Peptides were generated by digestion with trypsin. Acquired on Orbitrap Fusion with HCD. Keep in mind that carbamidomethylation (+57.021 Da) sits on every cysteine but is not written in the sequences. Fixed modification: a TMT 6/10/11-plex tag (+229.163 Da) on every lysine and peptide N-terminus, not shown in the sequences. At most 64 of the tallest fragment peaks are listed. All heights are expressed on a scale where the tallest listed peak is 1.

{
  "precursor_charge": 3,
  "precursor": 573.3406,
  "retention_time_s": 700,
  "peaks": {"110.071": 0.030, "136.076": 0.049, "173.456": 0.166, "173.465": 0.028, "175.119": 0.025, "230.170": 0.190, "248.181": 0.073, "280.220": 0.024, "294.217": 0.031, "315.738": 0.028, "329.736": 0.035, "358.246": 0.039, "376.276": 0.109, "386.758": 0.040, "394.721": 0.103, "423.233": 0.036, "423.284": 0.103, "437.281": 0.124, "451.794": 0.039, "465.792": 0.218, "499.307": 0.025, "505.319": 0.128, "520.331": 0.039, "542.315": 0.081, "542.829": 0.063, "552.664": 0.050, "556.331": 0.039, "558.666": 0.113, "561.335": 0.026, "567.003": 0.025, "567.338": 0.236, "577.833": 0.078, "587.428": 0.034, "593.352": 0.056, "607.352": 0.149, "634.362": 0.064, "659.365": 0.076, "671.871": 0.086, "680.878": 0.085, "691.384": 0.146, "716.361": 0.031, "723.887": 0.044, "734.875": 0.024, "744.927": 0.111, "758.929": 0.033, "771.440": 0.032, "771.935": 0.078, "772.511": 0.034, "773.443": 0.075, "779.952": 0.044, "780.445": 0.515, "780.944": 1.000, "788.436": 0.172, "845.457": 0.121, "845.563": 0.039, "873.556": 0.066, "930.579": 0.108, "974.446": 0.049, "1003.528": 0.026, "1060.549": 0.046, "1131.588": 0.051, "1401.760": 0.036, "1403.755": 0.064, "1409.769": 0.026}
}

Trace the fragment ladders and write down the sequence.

The precursor ion (m/z 573.3406, charge 3+) has a neutral mass of 1717.000 Da.

Start at 19.018 (water plus a proton) and follow the y series from the C-terminus:
y1 376.276: +357.258 = K(+229.16)
y2 505.319: +129.043 = E
y3 634.362: +129.043 = E
y4 691.384: +57.022 = G
y5 788.436: +97.052 = P
y6 845.457: +57.021 = G
y8 1003.528: +158.071 = a mass that would fit A + S, or G + T
y9 1060.549: +57.021 = G
y10 1131.588: +71.039 = A
The whole peptide (MH+) lies 586.42 above the last y ion, matching K(+229.16) with the terminal +229.16

Beginning at a proton (1.007), read the b ions from the N-terminus:
b1 587.428: +586.421 = K(+229.16) with the terminal +229.16
b? 772.511: +185.083 = a mass that would fit A + N, or G + Q
b? 873.556: +101.045 = T
b? 930.579: +57.023 = G

From b 772.511, y 1003.528 and the neutral mass: 57.02 = G

Match = KAGGTGPGEEK, mass (calc.) = 1716.998 Da.

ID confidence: 0.99
Ion assignments:
mz,ion
230.170,tag ion
294.217,b1++
329.736,b2++
358.246,b3++
376.276,y1+
386.758,b4++
394.721,y5++
423.233,y6++
437.281,b5++
465.792,b6++
505.319,y2+
542.829,b8++
567.338,precursor-H2O+++
587.428,b1+
607.352,b9++
634.362,y3+
671.871,b10++
691.384,y4+
772.511,b4+
788.436,y5+
845.457,y6+
845.563,a5+
873.556,b5+
930.579,b6+
1003.528,y8+
1060.549,y9+
1131.588,y10+